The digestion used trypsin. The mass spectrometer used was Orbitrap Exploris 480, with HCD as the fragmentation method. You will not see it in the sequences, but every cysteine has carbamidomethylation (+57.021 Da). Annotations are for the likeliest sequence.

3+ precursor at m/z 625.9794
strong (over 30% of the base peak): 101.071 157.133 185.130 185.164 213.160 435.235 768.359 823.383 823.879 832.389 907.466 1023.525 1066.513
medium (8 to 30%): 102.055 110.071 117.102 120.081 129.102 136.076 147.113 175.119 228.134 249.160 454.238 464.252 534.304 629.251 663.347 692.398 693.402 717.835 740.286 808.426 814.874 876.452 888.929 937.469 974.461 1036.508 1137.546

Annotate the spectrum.
a(2)+ (185.16), y(7)+ (907.47), y(14)-NH3++ (823.88), y(13)++ (768.36), y(3)+ (435.24), b(2)+ (213.16), y(14)++ (832.39), imm. Q (101.07), b(10)+ (1066.51), imm. Y (136.08), y(8)+ (1036.51), y(4)+ (534.30), y(12)++ (717.84), imm. F (120.08), y(7)++ (454.24), y(15)++ (888.93), y(5)+ (663.35), y(1)+ (175.12), imm. H (110.07), imm. E (102.06)

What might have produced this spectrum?
VLQTSSSHEPFEVPYR
Confidence: 0.99